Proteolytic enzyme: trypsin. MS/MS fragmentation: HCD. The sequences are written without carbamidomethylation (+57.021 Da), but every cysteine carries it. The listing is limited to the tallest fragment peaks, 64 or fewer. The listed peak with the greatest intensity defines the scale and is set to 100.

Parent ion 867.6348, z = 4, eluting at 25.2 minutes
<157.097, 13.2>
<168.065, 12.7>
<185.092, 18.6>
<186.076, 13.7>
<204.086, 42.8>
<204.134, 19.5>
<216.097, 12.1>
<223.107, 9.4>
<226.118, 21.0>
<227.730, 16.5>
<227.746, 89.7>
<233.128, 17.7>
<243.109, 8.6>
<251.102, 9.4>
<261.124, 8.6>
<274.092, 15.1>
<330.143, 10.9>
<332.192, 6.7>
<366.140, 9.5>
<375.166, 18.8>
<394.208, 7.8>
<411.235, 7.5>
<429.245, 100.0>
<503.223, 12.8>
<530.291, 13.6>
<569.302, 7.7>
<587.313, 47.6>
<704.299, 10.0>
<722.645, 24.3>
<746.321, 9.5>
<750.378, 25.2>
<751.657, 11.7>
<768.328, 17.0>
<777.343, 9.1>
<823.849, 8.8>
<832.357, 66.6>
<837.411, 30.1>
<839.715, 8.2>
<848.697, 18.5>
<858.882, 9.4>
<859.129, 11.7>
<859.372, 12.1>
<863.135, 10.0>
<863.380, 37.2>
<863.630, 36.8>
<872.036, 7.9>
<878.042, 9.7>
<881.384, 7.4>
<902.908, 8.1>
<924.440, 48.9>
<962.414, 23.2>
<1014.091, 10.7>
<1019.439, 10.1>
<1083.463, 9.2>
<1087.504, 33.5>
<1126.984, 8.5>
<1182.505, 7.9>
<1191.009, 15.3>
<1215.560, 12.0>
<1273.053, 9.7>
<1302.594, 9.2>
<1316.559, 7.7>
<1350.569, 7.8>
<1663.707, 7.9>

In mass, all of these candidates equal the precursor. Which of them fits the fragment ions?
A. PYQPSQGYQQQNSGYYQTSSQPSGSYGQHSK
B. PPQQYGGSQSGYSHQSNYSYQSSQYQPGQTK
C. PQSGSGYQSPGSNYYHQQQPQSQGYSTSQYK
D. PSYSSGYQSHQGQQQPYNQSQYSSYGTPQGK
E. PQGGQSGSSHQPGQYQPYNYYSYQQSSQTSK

D
Ion matches (b and y): 1 for A, 2 for B, 2 for C, 22 for D and 2 for E.

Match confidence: almost certain, 99%
Peak annotations:
157.097 → a2
185.092 → b2
204.134 → y2
216.097 → int(QS)
223.107 → int(SY-CO)
226.118 → int(QP)
233.128 → int(PY-CO)
243.109 → int(NQ)
251.102 → int(SY)
261.124 → int(PY)
330.143 → b3-H2O
332.192 → y3
375.166 → int(PYN)
411.235 → y4-H2O
429.245 → y4
503.223 → int(QPYN)
530.291 → y5
569.302 → y6-H2O
587.313 → y6
704.299 → b13²⁺
750.378 → y7
768.328 → b14²⁺
823.849 → b15-NH3²⁺
832.357 → b15²⁺
837.411 → y8
863.135 → precursor-H2O⁴⁺
863.380 → precursor-NH3⁴⁺
863.630 → precursor-NH3⁴⁺ M+1
902.908 → y16²⁺
924.440 → y9
962.414 → b17²⁺
1019.439 → b18²⁺
1083.463 → b19²⁺
1087.504 → y10
1126.984 → b20²⁺
1182.505 → b21-NH3²⁺
1191.009 → b21²⁺
1215.560 → y11
1302.594 → y12
1350.569 → b24-H2O²⁺
1663.707 → b15